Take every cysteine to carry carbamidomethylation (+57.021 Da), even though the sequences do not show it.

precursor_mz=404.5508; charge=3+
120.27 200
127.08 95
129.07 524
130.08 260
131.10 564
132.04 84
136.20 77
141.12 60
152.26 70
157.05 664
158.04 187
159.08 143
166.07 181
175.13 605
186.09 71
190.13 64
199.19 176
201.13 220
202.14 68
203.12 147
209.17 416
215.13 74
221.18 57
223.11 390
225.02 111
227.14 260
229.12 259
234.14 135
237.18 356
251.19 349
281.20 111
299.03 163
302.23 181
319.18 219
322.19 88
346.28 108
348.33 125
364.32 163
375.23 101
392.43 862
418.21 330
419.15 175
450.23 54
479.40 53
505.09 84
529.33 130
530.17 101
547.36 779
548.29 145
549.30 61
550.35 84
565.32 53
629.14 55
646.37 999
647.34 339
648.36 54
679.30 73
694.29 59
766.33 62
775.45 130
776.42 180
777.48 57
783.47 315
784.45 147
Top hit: SDLIHVEVSGR
Reliability: very strong
PTMs: none; Molecular formula: C51H86N16O18; Monoisotopic mass: 1210.6306 Da; Intensity explained: 44%; Bond coverage: 7 of 10; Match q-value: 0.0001; Protein's organism: Mycolicibacterium smegmatis; Measured neutral mass: 1210.631 Da
Peak identities:
y1-H2O 157.05
y1 175.13
b2 203.12
y3 319.18
y7++ 392.43
y4 418.21
y5-H2O 529.33
y5 547.36
y5 13C 548.29
y6 646.37
y6 13C 647.34
b7-H2O 776.42
b7-H2O 13C 777.48
y7 783.47
y7 13C 784.45

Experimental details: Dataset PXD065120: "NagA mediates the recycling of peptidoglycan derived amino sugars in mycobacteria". Sample species: Mycolicibacterium smegmatis. Proteolysis was carried out with trypsin. MS/MS acquired on Orbitrap Fusion. Fragment masses are of low resolution, good to about 0.5 m/z.